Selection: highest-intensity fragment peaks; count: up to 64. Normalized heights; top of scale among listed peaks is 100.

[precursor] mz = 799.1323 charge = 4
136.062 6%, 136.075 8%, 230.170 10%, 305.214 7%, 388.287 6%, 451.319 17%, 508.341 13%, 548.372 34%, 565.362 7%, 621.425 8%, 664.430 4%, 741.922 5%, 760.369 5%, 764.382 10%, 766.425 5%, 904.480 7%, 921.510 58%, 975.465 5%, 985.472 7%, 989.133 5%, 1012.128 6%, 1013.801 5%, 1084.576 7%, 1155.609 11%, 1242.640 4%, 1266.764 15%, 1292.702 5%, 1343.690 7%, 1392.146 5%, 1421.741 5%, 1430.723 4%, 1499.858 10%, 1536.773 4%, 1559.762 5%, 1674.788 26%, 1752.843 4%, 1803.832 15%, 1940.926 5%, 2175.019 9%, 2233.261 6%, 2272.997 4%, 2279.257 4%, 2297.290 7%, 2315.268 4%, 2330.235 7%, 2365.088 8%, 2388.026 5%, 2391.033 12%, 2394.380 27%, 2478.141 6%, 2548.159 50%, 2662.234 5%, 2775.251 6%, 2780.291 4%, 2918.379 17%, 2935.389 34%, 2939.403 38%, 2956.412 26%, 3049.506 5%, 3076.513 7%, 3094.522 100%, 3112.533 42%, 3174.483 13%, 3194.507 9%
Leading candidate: [TMTpro]-RFPTDYASTSEDEFGSNRNS[Phospho]PK[TMTpro] 0.70; [TMTpro]-RFPTDYASTSEDEFGS[Phospho]NRNSPK[TMTpro] 0.30
Same sequence; the site is what is uncertain.
Protein's organism: Rattus norvegicus
Ions assigned, assuming the first:
136.062 6% [?], 136.075 8% [immonium Y], 230.170 10% [?], 305.214 7% [intact tag], 388.287 6% [?], 451.319 17% [y1], 508.341 13% [?], 548.372 34% [y2], 565.362 7% [?], 621.425 8% [?], 664.430 4% [?], 741.922 5% [?], 760.369 5% [y10(2+)], 764.382 10% [?], 766.425 5% [?], 904.480 7% [b5-17], 921.510 58% [b5], 975.465 5% [?], 985.472 7% [?], 989.133 5% [?], 1012.128 6% [?], 1013.801 5% [?], 1084.576 7% [b6], 1155.609 11% [b7], 1242.640 4% [b8], 1266.764 15% [?], 1292.702 5% [y9-98], 1343.690 7% [b9], 1392.146 5% [?], 1421.741 5% [y10-98], 1430.723 4% [b10], 1499.858 10% [?], 1536.773 4% [y11-98], 1559.762 5% [b11], 1674.788 26% [b12], 1752.843 4% [y13-98], 1803.832 15% [b13], 1940.926 5% [y15-98], 2175.019 9% [y17-98], 2233.261 6% [?], 2272.997 4% [y17], 2279.257 4% [?], 2297.290 7% [?], 2315.268 4% [?], 2330.235 7% [?], 2365.088 8% [b18], 2388.026 5% [y18], 2391.033 12% [?], 2394.380 27% [?], 2478.141 6% [?], 2548.159 50% [b20-98], 2662.234 5% [?], 2775.251 6% [?], 2780.291 4% [?], 2918.379 17% [?], 2935.389 34% [?], 2939.403 38% [?], 2956.412 26% [?], 3049.506 5% [?], 3076.513 7% [?], 3094.522 100% [?], 3112.533 42% [?], 3174.483 13% [?], 3194.507 9% [?]

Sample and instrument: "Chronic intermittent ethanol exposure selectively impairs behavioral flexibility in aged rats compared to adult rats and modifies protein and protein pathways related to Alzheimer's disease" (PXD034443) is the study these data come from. organism=Rattus norvegicus. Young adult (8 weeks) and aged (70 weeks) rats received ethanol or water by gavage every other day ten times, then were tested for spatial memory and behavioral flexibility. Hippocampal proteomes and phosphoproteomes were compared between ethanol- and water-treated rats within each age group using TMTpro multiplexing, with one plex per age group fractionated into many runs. Recorded for this sample: material: hippocampus; time: aged (70 weeks old at start); extract: phosphopeptide enrichment; tmt mix: ethanol gavage and water gavage rats; fraction: 11. Proteins were digested with trypsin. Instrument | Q Exactive HF.